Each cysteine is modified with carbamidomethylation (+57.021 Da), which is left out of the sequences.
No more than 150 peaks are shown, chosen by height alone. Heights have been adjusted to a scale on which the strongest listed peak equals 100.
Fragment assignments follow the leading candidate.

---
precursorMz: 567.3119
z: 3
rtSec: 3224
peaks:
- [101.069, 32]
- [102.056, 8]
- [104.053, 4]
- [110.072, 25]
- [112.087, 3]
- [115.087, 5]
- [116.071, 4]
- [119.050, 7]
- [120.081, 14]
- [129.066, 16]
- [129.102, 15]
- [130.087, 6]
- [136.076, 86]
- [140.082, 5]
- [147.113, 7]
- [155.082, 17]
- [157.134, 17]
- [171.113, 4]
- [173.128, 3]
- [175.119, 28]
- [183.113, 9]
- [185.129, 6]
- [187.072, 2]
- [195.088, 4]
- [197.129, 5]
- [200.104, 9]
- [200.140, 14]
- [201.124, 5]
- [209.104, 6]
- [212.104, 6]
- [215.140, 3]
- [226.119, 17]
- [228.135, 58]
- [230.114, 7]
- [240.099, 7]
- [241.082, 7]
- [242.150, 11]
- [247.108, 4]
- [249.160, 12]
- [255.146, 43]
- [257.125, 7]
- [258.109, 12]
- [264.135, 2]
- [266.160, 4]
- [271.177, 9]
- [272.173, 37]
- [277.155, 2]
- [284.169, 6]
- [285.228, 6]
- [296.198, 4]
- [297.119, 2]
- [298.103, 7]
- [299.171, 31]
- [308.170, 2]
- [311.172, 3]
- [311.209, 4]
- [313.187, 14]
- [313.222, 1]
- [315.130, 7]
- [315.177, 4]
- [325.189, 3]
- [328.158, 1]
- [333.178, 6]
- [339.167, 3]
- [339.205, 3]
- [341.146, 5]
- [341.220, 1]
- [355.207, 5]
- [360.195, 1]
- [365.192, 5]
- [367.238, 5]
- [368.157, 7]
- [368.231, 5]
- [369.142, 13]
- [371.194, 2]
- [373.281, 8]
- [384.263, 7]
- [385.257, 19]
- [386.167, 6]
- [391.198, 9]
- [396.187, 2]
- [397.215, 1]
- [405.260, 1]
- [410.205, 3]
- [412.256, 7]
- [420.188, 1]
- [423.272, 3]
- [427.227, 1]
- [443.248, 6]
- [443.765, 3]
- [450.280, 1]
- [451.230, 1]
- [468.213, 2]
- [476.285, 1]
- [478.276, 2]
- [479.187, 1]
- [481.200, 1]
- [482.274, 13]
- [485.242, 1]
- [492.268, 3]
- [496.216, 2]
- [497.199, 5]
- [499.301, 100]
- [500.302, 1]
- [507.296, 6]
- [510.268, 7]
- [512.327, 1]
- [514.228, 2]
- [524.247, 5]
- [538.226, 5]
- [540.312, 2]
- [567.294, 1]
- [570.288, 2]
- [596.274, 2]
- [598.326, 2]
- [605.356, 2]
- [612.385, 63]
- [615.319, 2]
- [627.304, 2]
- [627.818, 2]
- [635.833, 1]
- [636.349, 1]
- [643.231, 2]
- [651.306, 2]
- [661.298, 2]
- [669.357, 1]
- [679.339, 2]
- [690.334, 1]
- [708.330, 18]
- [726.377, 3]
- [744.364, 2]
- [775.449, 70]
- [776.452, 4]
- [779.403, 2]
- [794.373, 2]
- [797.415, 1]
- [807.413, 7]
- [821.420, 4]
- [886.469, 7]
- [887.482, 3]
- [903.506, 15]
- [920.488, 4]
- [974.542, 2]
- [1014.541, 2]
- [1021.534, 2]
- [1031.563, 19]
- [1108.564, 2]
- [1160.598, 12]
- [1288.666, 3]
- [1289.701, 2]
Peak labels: 175.119: y1 +R, 272.173: y2 +P, 385.257: y3 +L, 499.301: y4 +N, 612.385: y5 +I, 775.449: y6 +Y, 903.506: y7 +Q, 974.542: y8 +A, 1031.563: y9 +G, 1160.598: y10 +E, 1288.666: y11 +Q, 129.066: b2 +AG, 228.135: b3 +V, 299.171: b4 +A, 412.256: b5 +I, 540.312: b6 +Q, 669.357: b7 +E, 726.377: b8 +G, 797.415: b9 +A, 255.146: y2-NH3, 368.231: y3-NH3, 482.274: y4-NH3, 1014.541: y9-NH3, 635.833: y11-H2O(2+), 779.403: b9-H2O, 200.140: a3, 271.177: a4, 384.263: a5, 157.134: AI-CO internal, 171.113: VA internal, 185.129: AI internal, 187.072: EG internal, 200.104: AQ internal, 230.114: QE-CO internal, 240.099: QE-H2O internal, 242.150: IQ internal, 249.160: YI-CO internal, 257.125: GAQ internal, 258.109: QE internal, 277.155: YI internal, 297.119: QEG-H2O internal, 313.187: AIQ internal, 315.130: QEG internal, 325.189: NLP internal, 341.220: INL internal, 371.194: IQE internal, 386.167: QEGA internal, 391.198: YIN internal, 420.188: GAQY internal, 102.056: imm. E, 112.087: imm. R-NH3, 136.076: imm. Y, 500.302: y4 M+1, 776.452: y6 M+1
Best hit: AGVAIQEGAQYINLPR
Estimated confidence: 99%
Formula: C75H122N22O23
Precursor error: +5.0 ppm
Matched intensity: 64%
Cleavages seen: 14 of 15
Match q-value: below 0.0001

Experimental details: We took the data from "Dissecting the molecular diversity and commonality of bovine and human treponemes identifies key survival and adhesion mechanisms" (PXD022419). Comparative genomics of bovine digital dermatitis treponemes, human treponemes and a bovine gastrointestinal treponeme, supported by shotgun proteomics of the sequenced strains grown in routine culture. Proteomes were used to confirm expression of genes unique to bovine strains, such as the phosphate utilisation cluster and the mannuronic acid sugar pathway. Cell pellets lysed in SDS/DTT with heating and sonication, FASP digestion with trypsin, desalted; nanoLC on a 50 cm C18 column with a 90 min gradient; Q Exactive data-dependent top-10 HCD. Conditions of this sample: material: cell pellet. Proteins were proteolysed with trypsin. The data come from Q Exactive.